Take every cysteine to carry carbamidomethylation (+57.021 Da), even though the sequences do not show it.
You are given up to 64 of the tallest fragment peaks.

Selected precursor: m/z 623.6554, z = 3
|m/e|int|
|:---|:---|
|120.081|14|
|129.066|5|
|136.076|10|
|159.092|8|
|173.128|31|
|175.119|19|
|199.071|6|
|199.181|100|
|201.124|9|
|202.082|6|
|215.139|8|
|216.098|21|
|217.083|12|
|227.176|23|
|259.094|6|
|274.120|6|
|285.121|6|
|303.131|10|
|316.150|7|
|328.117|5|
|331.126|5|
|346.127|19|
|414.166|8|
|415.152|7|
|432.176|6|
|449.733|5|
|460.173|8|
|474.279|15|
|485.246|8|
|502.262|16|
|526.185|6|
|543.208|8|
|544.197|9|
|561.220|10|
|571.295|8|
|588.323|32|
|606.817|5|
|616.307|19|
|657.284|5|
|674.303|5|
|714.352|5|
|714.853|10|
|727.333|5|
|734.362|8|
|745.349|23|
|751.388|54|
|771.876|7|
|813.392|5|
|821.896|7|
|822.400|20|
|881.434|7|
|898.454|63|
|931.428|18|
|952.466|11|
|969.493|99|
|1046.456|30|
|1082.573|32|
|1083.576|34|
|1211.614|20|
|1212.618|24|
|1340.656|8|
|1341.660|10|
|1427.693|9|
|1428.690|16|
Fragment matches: 175.12 is y1 +R, 474.28 is y4 +GNK, 588.32 is y5 +N, 751.39 is y6 +Y, 898.45 is y7 +F, 449.73 is y7²⁺, 969.49 is y8 +A, 485.25 is y8²⁺, 1082.57 is y9 +I, 1211.61 is y10 +E, 1340.66 is y11 +E, 1427.69 is y12 +S, 714.35 is y12²⁺, 821.90 is y14²⁺ +TN, 227.18 is b2 +LI, 571.30 is y5-NH3, 734.36 is y6-NH3, 881.43 is y7-NH3, 952.47 is y8-NH3, 813.39 is y14-NH3²⁺, 199.18 is a2, 199.07 is internal SE-H2O, 202.08 is internal NS, 215.14 is internal IT, 216.10 is internal TN, 217.08 is internal SE, 259.09 is internal EE, 285.12 is internal TNS-H2O, 303.13 is internal TNS, 331.13 is internal NSE, 346.13 is internal SEE, 432.18 is internal TNSE, 120.08 is imm. F, 136.08 is imm. Y, 1083.58 is y9 iso1, 1212.62 is y10 iso1, 1341.66 is y11 iso1
Top hit: LITNSEEIAFYNGNKR (secure, 99%)
Mods: none | Chemical formula: C82H129N23O27 | Intensity explained: 71% | Bond coverage: 11 of 15 | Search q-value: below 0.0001 | Protein's organism: Mus musculus | Measured neutral mass: 1867.944 Da | Residues the ladder does not order: T3-N4, G13-K15
Likely also present: SLDWENPTER/2 at m/z 623.79, with 201.12 is b2, 316.15 is b3, 502.26 is y4, 616.31 is y5, 745.35 is y6, 931.43 is y7, 1046.46 is y8

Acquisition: In terms of species, the sample is from Mus musculus. Sample conditions: material: liver; extract: carbamyl-lysine peptide immunoenrichment. Digestion: trypsin. Recorded with HCD fragmentation (instrument: Orbitrap Fusion Lumos).